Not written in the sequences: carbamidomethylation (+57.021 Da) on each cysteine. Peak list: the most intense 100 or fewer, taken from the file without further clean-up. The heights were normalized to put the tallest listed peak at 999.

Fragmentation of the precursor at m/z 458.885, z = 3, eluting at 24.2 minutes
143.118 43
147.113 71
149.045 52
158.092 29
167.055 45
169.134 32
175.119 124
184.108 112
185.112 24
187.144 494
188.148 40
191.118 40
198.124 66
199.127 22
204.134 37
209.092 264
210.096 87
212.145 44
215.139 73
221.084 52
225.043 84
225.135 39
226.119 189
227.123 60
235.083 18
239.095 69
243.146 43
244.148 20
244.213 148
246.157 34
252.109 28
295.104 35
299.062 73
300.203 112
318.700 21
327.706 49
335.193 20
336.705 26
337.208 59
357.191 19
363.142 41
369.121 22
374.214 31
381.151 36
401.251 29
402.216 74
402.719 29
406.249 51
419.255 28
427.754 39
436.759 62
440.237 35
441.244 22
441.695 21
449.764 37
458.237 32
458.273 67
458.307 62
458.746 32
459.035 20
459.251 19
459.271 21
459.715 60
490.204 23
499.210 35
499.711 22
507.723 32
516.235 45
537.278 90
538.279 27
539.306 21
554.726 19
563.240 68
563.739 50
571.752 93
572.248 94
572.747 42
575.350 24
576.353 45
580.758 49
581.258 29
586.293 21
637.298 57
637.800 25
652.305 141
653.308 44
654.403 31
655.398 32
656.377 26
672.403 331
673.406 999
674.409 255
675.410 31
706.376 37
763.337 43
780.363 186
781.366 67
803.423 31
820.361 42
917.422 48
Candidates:
#1 TLENHQDYQAR: 0.99
PTMs: none; Elemental formula: C57H87N19O21; Theoretical neutral mass: 1373.6324 Da; Intensity explained: 30%; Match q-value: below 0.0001; From protein: NADP-dependent alcohol dehydrogenase 3 (ADH3, Q24857); Taxon: Entamoeba histolytica; Measured neutral mass: 1373.633 Da; Order taken from the database: none
Fragment matches:
a2: 187.144
y6: 780.363
y5: 652.305
y1: 175.119
y9-NH3(2+): 572.248
y9-H2O(2+): 571.752
y4: 537.278
b2: 215.139
y6 isotope: 781.366
y10(2+): 637.298
y9(2+): 580.758
y7: 917.422
y8(2+): 516.235
y5 isotope: 653.308
y6-NH3: 763.337
y9-NH3(2+) isotope: 572.747
b7-H2O: 820.361
internal ENH-H2O: 363.142
a2 isotope: 188.148
internal ENH: 381.151
y2: 246.157
y8-NH3(2+): 507.723
y3: 374.214
y9(2+) isotope: 581.258
y1-NH3: 158.092
y4 isotope: 538.279
y10(2+) isotope: 637.800
y3-NH3: 357.191

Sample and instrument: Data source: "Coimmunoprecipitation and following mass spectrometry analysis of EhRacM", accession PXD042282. The specimen is from Entamoeba histolytica HM-1:IMSS. Sample conditions: strain: HM-1:IMSS; material: trophozoites; genotype: empty vector (pEhEx-HA mock); treatment: DSP crosslinking; medium: BIS medium; extract: anti-HA co-immunoprecipitation eluate. The protein sample was treated with trypsin for digestion. Note that the instrument was Orbitrap Fusion Lumos.